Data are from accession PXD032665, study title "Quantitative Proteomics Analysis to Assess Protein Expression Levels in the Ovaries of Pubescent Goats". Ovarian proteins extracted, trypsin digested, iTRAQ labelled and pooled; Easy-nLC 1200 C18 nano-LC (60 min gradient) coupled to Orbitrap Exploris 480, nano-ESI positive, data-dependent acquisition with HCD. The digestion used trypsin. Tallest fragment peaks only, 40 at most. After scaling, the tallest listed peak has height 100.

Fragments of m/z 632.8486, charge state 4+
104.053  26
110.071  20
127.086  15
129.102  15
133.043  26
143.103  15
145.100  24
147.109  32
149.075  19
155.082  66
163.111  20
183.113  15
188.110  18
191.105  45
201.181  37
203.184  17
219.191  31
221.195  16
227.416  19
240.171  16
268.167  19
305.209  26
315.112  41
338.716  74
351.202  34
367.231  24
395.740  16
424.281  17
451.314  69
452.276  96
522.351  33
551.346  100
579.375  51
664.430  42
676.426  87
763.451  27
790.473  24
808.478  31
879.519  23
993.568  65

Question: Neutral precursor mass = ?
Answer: Neutral mass: 2527.365 Da; formula: (m/z − 1.00728) × 4.

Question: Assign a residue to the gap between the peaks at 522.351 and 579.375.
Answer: The gap is 57.024, which matches glycine (G), residue mass 57.021.

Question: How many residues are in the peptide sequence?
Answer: Residues: 19.

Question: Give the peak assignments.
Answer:
mz,ion
104.053,immonium M
127.086,PG-CO internal
133.043,immonium C(cam)
155.082,PG internal
305.209,intact tag
315.112,C[Carbamidomethyl]PG internal
338.716,y4++
424.281,a1+
451.314,y1+
452.276,b1+
522.351,y2+
551.346,b2+
579.375,y3+
664.430,b3+
676.426,y4+
763.451,y5+
790.473,b5-H2O+
808.478,b5+
879.519,b6+
993.568,b7+

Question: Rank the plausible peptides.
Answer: [iTRAQ8plex]-FVLSGANIMC[Carbamidomethyl]PGLTSPGAK[iTRAQ8plex] (confident)